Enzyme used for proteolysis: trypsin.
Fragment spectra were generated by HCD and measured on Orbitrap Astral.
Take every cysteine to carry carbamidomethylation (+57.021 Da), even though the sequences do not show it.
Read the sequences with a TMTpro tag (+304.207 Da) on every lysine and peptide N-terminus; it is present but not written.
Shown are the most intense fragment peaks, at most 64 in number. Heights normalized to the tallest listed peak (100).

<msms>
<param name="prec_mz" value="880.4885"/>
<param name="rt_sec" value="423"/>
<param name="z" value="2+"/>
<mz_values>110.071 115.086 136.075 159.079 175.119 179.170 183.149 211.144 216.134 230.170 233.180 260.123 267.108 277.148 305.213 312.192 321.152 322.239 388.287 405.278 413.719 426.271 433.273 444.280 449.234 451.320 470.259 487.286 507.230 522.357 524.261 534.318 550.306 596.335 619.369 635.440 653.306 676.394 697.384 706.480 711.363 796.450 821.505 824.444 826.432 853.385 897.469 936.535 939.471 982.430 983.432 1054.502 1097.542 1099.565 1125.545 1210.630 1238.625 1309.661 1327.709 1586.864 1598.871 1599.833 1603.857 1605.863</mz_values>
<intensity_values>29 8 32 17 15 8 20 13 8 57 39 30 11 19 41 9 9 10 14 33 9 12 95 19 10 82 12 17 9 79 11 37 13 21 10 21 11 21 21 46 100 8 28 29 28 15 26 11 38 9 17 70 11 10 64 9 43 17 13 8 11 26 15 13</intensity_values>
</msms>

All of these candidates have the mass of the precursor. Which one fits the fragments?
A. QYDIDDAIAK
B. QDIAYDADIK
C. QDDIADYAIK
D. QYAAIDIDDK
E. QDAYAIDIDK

QYDIDDAIAK (A). For the b and y ions, the match counts are 16 for A, 5 for B, 6 for C, 5 for D and 4 for E.

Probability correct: 0.99
What each peak is: 451.320 -> y1 +K | 522.357 -> y2 +A | 635.440 -> y3 +I | 706.480 -> y4 +A | 821.505 -> y5 +D | 936.535 -> y6 +D | 1327.709 -> y9 +YDI | 433.273 -> b1 +Q | 596.335 -> b2 +Y | 711.363 -> b3 +D | 824.444 -> b4 +I | 939.471 -> b5 +D | 1054.502 -> b6 +D | 1125.545 -> b7 +A | 1238.625 -> b8 +I | 1309.661 -> b9 +A | 405.278 -> a1 | 796.450 -> a4 | 1097.542 -> a7 | 1210.630 -> a8 | 136.075 -> Imm-Y | 305.213 -> intact tag